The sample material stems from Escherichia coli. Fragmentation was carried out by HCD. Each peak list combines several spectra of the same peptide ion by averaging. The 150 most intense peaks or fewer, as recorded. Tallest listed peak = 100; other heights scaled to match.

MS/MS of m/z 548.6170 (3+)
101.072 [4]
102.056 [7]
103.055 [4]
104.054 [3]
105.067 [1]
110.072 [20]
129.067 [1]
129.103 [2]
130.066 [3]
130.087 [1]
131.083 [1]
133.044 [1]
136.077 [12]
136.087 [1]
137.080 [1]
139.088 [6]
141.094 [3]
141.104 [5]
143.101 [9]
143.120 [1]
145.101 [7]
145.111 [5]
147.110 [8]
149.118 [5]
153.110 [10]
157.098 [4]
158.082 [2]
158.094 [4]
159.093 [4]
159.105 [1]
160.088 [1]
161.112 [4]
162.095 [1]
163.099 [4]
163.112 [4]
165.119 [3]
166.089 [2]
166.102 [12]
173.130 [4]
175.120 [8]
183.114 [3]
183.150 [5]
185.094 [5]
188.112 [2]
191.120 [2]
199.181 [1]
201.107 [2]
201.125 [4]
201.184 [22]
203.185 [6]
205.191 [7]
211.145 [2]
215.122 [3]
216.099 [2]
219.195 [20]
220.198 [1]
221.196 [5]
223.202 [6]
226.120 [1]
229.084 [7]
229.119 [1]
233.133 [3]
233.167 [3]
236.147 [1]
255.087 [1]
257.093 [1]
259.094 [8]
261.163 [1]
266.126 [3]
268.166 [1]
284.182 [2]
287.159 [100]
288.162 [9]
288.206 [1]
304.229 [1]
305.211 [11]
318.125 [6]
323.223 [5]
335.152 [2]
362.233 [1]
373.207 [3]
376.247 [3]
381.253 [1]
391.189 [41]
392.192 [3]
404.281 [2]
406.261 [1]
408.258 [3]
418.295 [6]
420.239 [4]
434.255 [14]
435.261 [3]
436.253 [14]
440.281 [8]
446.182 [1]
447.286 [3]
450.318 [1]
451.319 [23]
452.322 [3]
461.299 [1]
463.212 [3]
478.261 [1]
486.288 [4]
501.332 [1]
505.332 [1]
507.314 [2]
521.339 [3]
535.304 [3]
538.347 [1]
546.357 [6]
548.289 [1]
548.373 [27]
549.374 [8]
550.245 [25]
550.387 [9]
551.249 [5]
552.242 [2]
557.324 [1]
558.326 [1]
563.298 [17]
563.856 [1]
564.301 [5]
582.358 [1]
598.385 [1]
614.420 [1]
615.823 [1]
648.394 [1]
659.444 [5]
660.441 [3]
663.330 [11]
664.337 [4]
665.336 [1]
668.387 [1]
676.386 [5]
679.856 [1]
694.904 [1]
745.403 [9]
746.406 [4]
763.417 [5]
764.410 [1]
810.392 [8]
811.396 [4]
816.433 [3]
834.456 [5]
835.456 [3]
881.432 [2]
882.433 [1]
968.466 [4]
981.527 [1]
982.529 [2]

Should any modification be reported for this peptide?
Yes, it carries an iTRAQ 8-plex tag on the N-terminus and carbamidomethylation on C10.

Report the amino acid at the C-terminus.
Residue: arginine (R).

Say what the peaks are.
175.120 is y1 +R, 335.152 is y2 +C(cam), 463.212 is y3 +Q, 550.245 is y4 +S, 663.330 is y5 +L, 810.392 is y6 +F, 881.432 is y7 +A, 968.466 is y8 +S, 434.255 is b1 +(itraq8)-E, 563.298 is b2 +E, 676.386 is b3 +L, 763.417 is b4 +S, 834.456 is b5 +A, 981.527 is b6 +F, 158.094 is y1-NH3, 318.125 is y2-NH3, 446.182 is y3-NH3, 745.403 is b4-H2O, 816.433 is b5-H2O, 406.261 is a1, 535.304 is a2, 648.394 is a3, 101.072 is immonium Q, 102.056 is immonium E, 133.044 is immonium C(cam), 305.211 is intact tag, 435.261 is b1 M+1, 551.249 is y4 M+1, 564.301 is b2 M+1, 664.337 is y5 M+1, 665.336 is y5 M+2, 746.406 is b4-H2O M+1, 764.410 is b4 M+1, 811.396 is y6 M+1, 835.456 is b5 M+1, 882.433 is y7 M+1

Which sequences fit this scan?
(itraq8)-EELSAFLSQC(cam)R [99%]